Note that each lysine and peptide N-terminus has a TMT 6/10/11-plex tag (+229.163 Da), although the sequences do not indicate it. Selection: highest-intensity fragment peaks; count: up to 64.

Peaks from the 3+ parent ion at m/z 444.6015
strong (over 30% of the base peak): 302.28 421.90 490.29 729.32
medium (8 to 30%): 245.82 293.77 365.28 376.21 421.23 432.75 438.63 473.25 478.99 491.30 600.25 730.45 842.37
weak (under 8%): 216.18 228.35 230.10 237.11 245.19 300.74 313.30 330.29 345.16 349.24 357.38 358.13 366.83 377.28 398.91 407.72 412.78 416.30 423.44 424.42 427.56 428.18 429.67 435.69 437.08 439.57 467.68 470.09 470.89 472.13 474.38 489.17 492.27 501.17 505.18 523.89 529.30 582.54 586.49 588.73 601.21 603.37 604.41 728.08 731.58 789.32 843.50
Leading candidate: LEGAEINK (confidence 75%); alternatively LQEELNK (confidence 25%)
More than one sequence is compatible with the scan.
Observed mass: 1330.783 Da
What each peak is, assuming the first:
245.82	y2^2
300.74	b4^2
302.28	y3^2
365.28	b5^2
366.83	y4^2
376.21	y1
377.28	y1 isotope
421.90	b6^2
438.63	p-18^3
473.25	y2-17
474.38	y2-17 isotope
478.99	b7^2
490.29	y2
491.30	y2 isotope
501.17	a3
529.30	b3
600.25	b4
601.21	b4 isotope
603.37	y3
604.41	y3 isotope
729.32	b5
730.45	b5 isotope
842.37	b6
843.50	b6 isotope

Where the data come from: The sample originates from Homo sapiens. The sample: material: nuclear lysate; extract: streptavidin enrichment of biotin-tagged chromatin proteins. Digestion of the proteins employed trypsin. Precursors were fragmented using CID; instrument: LTQ Orbitrap. Fragment tolerance: 0.5 m/z.